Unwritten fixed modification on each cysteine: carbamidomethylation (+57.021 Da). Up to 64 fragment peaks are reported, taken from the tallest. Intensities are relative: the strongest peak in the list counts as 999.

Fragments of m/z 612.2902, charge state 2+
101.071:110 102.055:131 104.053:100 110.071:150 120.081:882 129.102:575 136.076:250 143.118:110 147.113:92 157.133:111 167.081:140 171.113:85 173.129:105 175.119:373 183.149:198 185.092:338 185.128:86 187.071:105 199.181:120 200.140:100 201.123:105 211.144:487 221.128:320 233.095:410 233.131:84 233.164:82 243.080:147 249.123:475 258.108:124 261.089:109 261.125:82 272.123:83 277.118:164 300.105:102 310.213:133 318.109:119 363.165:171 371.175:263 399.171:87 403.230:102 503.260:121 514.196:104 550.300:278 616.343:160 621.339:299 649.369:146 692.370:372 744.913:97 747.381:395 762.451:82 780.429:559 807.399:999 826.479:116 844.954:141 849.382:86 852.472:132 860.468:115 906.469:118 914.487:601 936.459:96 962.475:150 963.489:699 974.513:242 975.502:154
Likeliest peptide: EMGVDAAFIDR (confidence 99%)
Mods: none | Elemental formula: C52H82N14O18S | Calculated mass: 1222.5652 Da | Precursor error: +0.5 ppm | Intensity explained: 40% | Measured neutral mass: 1222.566 Da | Order not shown by the fragments: E1-M2, I9-D10
Marked peaks:
102.055	a1+
104.053	imm. M
120.081	imm. F
175.119	y1+
233.095	a2+
243.080	b2-H2O+
258.108	internal-DAA
261.089	b2+
272.123	internal-GVD
300.105	b3-H2O+
318.109	b3+
399.171	b4-H2O+
403.230	y3+
514.196	b5-H2O+
550.300	y4+
621.339	y5+
692.370	y6+
807.399	y7+
906.469	y8+
963.489	y9+

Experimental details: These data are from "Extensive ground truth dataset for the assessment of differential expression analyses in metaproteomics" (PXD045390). The peptides come from proteins digested with trypsin. Precursors were fragmented using HCD; instrument: Orbitrap Exploris 480.